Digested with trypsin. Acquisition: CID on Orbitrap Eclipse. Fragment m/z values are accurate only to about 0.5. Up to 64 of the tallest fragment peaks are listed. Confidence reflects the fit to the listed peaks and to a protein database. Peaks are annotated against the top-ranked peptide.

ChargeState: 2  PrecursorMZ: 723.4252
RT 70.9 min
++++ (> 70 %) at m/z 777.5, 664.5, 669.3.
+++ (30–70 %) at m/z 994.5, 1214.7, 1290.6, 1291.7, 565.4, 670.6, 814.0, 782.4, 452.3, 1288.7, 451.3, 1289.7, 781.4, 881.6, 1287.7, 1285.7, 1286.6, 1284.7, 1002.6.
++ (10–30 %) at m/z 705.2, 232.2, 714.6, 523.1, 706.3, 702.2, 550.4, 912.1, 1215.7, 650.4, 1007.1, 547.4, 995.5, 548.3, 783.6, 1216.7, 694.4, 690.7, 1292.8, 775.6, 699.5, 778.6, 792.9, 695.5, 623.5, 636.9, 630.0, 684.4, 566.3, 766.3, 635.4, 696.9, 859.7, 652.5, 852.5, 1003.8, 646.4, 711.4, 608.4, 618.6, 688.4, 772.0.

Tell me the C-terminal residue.
Arginine, symbol R.

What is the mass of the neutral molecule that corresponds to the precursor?
1444.836 Da, calculated as (m/z − 1.00728) × 2.

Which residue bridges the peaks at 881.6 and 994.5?
The interval measures 112.9 and matches leucine or isoleucine (L/I), residue mass 113.1.

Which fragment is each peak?
232.2 y2+; 669.3 y6+; 782.4 y7+; 881.6 y8+; 994.5 y9+; 452.3 b1+; 565.4 b2+; 664.5 b3+; 777.5 b4+; 1002.6 b6+; 1214.7 b8+; 547.4 b2-H2O+; 646.4 b3-H2O+; 714.6 p-H2O++; 566.3 b2+ isotope; 778.6 b4+ isotope; 783.6 y7+ isotope; 995.5 y9+ isotope; 1003.8 b6+ isotope; 1215.7 b8+ isotope

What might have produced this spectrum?
(+304.21)-FLVLPQPDGR
Certainty: 99%

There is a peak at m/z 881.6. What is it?
The signal at m/z 881.6 corresponds to y8+, namely the last 8 residues (VLPQPDGR), charge 1+.

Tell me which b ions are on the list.
b1, b2, b3, b4, b6 and b8.

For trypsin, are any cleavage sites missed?
No, none.

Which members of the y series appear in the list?
y2, y6, y7, y8 and y9.